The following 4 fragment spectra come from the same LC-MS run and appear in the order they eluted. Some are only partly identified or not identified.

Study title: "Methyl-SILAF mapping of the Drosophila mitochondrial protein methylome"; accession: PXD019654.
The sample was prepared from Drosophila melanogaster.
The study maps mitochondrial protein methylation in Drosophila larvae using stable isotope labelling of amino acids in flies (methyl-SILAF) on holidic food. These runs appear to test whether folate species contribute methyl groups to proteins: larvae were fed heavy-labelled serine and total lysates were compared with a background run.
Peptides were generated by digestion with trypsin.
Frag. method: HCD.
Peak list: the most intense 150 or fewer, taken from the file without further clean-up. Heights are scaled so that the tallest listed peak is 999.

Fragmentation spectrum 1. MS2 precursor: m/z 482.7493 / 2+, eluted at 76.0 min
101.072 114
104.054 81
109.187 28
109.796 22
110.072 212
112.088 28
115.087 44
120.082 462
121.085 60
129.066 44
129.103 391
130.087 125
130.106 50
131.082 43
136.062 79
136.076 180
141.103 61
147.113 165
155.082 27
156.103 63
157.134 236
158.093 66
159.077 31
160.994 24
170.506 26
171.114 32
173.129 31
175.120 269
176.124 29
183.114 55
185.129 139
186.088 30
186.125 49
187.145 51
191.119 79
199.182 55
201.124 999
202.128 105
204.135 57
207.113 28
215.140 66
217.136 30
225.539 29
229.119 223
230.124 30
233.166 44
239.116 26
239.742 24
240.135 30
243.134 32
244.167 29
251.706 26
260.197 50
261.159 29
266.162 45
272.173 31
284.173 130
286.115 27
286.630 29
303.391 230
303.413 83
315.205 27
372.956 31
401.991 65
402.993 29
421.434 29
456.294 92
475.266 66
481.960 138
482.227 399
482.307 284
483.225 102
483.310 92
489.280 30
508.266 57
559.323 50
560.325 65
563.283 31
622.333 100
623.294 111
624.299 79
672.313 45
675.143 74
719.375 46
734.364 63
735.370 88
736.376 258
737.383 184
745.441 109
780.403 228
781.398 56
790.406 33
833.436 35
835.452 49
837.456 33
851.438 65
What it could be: unassigned

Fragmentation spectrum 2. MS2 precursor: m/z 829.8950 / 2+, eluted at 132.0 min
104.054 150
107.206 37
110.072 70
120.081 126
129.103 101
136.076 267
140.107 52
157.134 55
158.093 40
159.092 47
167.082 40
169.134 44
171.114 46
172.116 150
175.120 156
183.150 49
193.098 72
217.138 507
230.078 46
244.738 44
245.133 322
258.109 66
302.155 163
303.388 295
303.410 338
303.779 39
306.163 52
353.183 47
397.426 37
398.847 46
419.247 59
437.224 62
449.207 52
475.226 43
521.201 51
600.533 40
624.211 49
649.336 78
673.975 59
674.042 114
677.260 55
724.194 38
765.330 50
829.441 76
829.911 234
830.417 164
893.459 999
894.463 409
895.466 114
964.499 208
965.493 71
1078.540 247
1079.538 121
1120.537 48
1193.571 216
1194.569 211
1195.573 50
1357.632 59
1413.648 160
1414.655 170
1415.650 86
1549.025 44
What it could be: unidentified

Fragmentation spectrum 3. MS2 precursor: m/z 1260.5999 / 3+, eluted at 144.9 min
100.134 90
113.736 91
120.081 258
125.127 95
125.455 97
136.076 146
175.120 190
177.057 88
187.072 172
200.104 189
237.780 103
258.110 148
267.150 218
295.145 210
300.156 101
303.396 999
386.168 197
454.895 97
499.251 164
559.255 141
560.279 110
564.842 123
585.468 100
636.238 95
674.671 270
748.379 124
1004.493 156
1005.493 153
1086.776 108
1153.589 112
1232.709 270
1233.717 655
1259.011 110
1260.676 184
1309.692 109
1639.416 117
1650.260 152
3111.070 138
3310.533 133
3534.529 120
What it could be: no confident match

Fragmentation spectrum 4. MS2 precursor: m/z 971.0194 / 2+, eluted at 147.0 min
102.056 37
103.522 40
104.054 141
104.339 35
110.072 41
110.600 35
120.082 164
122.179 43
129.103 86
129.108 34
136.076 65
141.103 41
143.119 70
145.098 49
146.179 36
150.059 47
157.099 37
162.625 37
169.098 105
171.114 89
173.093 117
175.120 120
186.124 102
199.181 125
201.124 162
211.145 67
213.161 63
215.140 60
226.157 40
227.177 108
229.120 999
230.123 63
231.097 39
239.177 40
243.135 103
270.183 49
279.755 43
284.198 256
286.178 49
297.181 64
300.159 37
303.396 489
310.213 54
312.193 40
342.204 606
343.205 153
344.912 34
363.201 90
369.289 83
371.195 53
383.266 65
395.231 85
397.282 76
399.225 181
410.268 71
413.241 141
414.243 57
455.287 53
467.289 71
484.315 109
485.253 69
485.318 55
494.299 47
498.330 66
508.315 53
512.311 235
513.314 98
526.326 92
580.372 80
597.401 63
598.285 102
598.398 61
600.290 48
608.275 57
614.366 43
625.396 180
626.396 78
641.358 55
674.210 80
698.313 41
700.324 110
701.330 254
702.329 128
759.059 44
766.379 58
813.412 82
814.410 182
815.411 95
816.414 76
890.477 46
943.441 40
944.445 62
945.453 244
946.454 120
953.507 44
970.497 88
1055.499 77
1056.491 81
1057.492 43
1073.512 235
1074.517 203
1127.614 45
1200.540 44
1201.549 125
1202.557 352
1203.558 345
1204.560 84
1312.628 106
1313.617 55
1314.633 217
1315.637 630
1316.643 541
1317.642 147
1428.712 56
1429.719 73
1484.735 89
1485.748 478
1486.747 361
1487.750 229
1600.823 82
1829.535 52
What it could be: not identified